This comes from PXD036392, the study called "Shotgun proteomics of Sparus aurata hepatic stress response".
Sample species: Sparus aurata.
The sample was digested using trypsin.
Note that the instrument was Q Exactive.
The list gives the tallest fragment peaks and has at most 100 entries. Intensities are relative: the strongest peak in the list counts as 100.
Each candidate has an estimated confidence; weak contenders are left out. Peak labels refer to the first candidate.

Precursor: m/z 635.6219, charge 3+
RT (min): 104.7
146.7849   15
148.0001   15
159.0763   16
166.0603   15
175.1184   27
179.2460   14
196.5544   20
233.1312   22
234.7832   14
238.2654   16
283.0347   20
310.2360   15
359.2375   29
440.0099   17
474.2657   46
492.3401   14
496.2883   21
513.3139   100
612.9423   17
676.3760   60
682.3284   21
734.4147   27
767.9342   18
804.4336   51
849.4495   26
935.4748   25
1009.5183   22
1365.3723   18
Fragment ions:
* 175.1184 = y1 +R
* 513.3139 = y4 +PQI
* 676.3760 = y5 +Y
* 804.4336 = y6 +Q
* 935.4748 = y7 +M
* 159.0763 = b2 +SA
* 496.2883 = y4-NH3
Candidate: SAFDSTMETMQYPQIR
Chance of being right: 90%
Competing matches: none in contention
Molecular formula: C81H125N21O28S2 | Calculated monoisotopic mass: 1903.8444 Da | Explained intensity: 42% | Bond coverage: 6 of 15